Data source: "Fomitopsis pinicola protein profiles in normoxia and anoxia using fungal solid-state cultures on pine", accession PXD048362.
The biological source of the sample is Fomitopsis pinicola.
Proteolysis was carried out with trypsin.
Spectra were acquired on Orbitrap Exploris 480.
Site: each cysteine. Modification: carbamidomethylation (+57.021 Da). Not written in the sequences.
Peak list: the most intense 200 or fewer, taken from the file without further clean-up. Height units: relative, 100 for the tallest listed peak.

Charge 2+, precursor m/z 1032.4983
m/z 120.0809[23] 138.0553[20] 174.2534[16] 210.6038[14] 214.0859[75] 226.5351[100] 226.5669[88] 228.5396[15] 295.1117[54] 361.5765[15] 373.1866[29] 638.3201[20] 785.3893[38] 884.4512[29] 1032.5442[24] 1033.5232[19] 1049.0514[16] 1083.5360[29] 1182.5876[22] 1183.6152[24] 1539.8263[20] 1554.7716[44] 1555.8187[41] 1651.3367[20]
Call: FM[Oxidation]SQPFQVAQVFTGFEGK, highly likely
Formula: C96H138N22O27S; Monoisotopic mass: 2062.9822 Da; Error: -0.1 ppm; Protein: ATP synthase subunit beta (FOMPIDRAFT_159522, S8FSB8); Measured neutral mass: 2062.982 Da; Residues the ladder does not order: F1-M2, S3-Q4, P5-V8, A9-Q10, T13-K18
Matched peaks: b2 295.1117, y14 1554.7716, y7 785.3893, y8 884.4512, internal QPF 373.1866, y10 1083.5360, imm F 120.0809, y6 638.3201